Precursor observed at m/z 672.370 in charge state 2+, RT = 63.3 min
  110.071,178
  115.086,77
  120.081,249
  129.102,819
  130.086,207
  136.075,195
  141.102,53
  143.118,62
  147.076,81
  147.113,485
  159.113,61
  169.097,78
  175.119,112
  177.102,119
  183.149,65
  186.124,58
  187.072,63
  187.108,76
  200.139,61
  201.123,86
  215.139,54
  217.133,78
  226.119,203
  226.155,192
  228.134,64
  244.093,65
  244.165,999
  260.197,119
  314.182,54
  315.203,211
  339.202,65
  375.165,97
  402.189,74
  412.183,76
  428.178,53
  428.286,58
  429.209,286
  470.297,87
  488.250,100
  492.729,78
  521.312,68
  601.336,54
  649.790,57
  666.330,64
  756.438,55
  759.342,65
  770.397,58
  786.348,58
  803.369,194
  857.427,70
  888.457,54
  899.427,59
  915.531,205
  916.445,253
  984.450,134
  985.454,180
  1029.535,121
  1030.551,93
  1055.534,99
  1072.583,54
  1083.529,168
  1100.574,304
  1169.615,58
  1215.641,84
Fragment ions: 147.113 is y1; 244.165 is y2; 315.203 is y3; 428.286 is y4; 915.531 is y8; 1030.551 is y9; 1215.641 is y11; 186.124 is b2; 314.182 is b3; 429.209 is b4; 803.369 is b7; 402.189 is b7++; 916.445 is b8; 1029.535 is b9; 1100.574 is b10; 129.102 is y1-H2O; 130.086 is y1-NH3; 226.155 is y2-H2O; 169.097 is b2-NH3; 412.183 is b4-NH3; 786.348 is b7-NH3; 899.427 is b8-NH3; 888.457 is a8; 1072.583 is a10; 200.139 is int(NI-CO); 228.134 is int(NI); 244.093 is int(QD); 375.165 is int(PYN); 488.250 is int(PYNI); 601.336 is int(PYNIL); 136.075 is imm(Y)
Peptide: KGQDPYNILAPK
P(correct): 0.99
Modified residues: none | Theoretical neutral mass: 1342.7245 Da | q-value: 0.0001 | Protein match: Cytochrome c oxidase subunit 5B, mitochondrial (COX5B, P00428) | Protein positions: 57-68 | Order taken from the database: P5-N7

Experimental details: Sampled organism(s): Bos taurus. Protease used: trypsin. MS2 spectra: HCD, acquired on Orbitrap Exploris 480.